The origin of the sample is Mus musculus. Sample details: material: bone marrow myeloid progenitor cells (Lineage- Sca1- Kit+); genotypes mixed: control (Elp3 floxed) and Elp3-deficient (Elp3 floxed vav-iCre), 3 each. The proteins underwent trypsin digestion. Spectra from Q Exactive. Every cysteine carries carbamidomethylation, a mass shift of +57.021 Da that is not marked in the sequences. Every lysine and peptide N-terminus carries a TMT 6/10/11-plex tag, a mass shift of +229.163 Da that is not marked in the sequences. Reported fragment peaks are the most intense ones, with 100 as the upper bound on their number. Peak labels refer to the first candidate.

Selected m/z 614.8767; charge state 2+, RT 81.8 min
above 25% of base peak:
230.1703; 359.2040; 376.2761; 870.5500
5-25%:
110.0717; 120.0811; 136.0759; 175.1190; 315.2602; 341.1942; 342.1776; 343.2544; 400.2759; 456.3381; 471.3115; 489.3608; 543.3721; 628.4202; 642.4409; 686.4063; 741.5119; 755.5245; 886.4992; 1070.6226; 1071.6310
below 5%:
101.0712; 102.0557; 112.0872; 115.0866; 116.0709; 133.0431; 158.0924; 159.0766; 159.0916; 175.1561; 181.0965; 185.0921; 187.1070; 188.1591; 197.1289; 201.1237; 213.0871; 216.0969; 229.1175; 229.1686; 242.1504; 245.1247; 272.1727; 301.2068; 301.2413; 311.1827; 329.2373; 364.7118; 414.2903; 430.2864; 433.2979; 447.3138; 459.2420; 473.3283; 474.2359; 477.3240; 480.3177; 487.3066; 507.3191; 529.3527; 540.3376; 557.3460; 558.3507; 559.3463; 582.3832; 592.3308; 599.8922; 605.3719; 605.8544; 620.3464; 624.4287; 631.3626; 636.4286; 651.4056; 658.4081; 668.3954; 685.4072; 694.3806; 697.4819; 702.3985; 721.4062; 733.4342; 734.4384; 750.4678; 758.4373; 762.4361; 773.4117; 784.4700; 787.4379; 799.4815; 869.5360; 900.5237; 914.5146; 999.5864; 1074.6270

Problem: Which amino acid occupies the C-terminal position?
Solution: Arginine, symbol R.

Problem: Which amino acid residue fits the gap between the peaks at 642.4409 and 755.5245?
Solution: The gap amounts to 113.0836; the matching residue is leucine or isoleucine (L/I) at residue mass 113.0841.

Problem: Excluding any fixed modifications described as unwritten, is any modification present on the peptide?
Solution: No modification to report.

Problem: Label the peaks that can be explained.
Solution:
112.0872 → imm(R-NH3)
158.0924 → y1-NH3
175.1190 → y1
185.0921 → int(PS)
187.1070 → int(SV)
201.1237 → int(IS)
213.0871 → int(DP)
229.1175 → int(ID)
230.1703 → tag ion
245.1247 → y2-NH3
315.2602 → a1
341.1942 → y3-H2O
342.1776 → y3-NH3
343.2544 → b1
359.2040 → y3
456.3381 → b2
474.2359 → y4
543.3721 → b3
624.4287 → b4-H2O
642.4409 → b4
755.5245 → b5
773.4117 → y7
870.5500 → b6
886.4992 → y8

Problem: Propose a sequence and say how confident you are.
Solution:
  LISVIDPSR	very high, 99%

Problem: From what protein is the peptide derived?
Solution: Caspase recruitment domain-containing protein 9 (Card9, A2AIV8), residues 21 to 29.